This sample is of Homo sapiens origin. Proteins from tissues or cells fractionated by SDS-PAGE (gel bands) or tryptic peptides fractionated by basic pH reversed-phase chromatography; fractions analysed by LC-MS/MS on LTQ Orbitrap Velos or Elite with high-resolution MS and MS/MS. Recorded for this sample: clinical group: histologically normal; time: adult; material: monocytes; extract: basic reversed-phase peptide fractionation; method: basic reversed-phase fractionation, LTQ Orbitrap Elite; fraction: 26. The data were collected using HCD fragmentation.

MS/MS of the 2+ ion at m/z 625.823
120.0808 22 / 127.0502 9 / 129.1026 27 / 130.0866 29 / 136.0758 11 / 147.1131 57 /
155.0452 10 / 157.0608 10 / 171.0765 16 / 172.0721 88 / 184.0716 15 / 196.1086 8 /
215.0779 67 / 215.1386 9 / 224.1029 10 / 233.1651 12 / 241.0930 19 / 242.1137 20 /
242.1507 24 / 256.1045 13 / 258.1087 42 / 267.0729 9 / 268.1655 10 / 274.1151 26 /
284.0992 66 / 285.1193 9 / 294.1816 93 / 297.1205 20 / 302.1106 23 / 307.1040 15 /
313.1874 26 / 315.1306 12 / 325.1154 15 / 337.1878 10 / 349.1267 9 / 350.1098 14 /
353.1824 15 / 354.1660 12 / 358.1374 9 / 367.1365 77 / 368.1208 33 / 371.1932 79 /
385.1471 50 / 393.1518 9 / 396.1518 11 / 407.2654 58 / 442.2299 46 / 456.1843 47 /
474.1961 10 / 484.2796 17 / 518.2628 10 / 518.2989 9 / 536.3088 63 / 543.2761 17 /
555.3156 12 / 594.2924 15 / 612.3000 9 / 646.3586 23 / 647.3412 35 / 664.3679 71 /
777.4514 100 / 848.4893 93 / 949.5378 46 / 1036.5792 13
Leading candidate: [+43.0058]-GNSTAIQELFK, confident
Mods: carbamylation on the N-terminus
Elemental formula: C54H87N15O19
Monoisotopic mass: 1249.6303 Da
Matched intensity: 68%
Bonds covered: 9 of 10
Annotated peaks:
- 120.08: imm. F
- 129.10: y1-H2O
- 130.09: y1-NH3
- 147.11: y1
- 215.08: b2
- 242.15: internal-IQ
- 258.11: internal-QE
- 274.12: a3
- 284.10: b3-H2O
- 294.18: y2
- 302.11: b3
- 313.19: internal-AIQ
- 353.18: internal-IQE-H2O
- 371.19: internal-IQE
- 385.15: b4-H2O
- 407.27: y3
- 442.23: internal-AIQE
- 456.18: b5-H2O
- 474.20: b5
- 484.28: internal-IQEL
- 518.26: internal-QELF
- 518.30: y4-H2O
- 536.31: y4
- 646.36: y5-H2O
- 647.34: y5-NH3
- 664.37: y5
- 777.45: y6
- 848.49: y7
- 949.54: y8